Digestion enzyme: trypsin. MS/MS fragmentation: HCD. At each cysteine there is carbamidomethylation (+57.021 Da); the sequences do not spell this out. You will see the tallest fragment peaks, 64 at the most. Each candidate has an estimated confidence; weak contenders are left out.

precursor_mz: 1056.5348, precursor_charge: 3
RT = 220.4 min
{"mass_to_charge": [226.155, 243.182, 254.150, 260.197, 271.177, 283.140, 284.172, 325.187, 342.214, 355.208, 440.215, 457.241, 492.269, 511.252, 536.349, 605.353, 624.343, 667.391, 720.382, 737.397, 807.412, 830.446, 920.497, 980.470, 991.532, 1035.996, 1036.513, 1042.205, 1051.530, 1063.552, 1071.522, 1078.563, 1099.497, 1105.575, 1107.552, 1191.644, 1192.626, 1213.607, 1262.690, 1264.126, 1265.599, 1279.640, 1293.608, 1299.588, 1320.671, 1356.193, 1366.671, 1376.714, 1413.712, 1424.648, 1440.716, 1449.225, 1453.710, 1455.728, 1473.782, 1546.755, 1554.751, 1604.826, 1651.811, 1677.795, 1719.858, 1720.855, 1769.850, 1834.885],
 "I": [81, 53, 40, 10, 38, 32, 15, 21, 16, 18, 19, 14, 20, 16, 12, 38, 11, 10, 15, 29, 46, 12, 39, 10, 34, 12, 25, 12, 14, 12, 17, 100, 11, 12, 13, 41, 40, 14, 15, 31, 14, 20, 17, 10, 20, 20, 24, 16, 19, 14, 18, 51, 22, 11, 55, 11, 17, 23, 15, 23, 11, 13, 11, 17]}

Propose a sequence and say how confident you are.
[+43.0058]-KVADALTNAVAHVDDMPNALSALSDLHAHK
Probability: 0.99

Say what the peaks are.
284.172: y2; 355.208: y3; 492.269: y4; 605.353: y5; 720.382: y6; 807.412: y7; 920.497: y8; 991.532: y9; 1078.563: y10; 1191.644: y11; 1262.690: y12; 1376.714: y13; 1473.782: y14; 737.397: y14 2+; 1604.826: y15; 1719.858: y16; 1834.885: y17; 1035.996: y19 2+; 1071.522: y20 2+; 1213.607: y23 2+; 1264.126: y24 2+; 1320.671: y25 2+; 1356.193: y26 2+; 1413.712: y27 2+; 1449.225: y28 2+; 271.177: b2; 342.214: b3; 457.241: b4; 1440.716: y28-NH3 2+; 254.150: b2-NH3; 325.187: b3-NH3; 440.215: b4-NH3; 511.252: b5-NH3; 624.343: b6-NH3; 1546.755: b15-NH3; 1677.795: b16-NH3; 980.470: b19-NH3 2+; 1036.513: b20-H2O 2+; 243.182: a2; 283.140: internal PNA; 1720.855: y16 isotope

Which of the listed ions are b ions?
b2, b3 and b4.